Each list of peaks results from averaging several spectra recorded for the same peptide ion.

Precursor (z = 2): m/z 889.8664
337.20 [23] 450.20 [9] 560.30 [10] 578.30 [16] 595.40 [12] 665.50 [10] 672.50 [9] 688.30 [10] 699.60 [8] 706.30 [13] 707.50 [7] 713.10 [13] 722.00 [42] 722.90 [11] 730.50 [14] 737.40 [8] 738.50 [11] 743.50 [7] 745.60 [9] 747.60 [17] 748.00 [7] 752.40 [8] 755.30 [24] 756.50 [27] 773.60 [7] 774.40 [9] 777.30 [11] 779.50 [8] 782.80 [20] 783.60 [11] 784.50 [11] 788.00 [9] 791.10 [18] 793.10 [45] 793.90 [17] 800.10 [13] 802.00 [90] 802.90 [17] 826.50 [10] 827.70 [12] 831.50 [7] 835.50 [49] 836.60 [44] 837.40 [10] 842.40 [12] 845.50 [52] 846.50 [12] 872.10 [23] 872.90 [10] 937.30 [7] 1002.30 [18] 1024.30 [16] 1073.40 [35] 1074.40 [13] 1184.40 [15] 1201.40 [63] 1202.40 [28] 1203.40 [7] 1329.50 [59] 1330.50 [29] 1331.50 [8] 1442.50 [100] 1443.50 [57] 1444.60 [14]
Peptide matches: {"VDAHTAC[+57.0215]SC[+57.0215]AQQLC[+57.0215]SA": "99%"}
Modified residues: carbamidomethylation on C7, carbamidomethylation on C9 and carbamidomethylation on C14 | Monoisotopic mass: 1777.7182 Da | Explained intensity: 60% | Bonds covered: 11 of 15 | Order not fixed by the main ion series: V1-D2, A3-A6
Peaks accounted for:
mz,ion
337.20,y3
450.20,y4
578.30,y5
706.30,y6
777.30,y7
937.30,y8
1024.30,y9
1184.40,y10
782.80,y14++
595.40,b6
755.30,b7
842.40,b8
1002.30,b9
1073.40,b10
1201.40,b11
1329.50,b12
1442.50,b13
722.00,b13++
802.00,b14++
845.50,b15++
560.30,y5-H2O
688.30,y6-H2O
831.50,y15-H2O++
1074.40,b10 iso1
1202.40,b11 iso1
1330.50,b12 iso1
1443.50,b13 iso1

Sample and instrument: Derived from Gallus gallus. The experiment used CID for fragmentation. The fragment scans are low resolution (about ±0.5 m/z).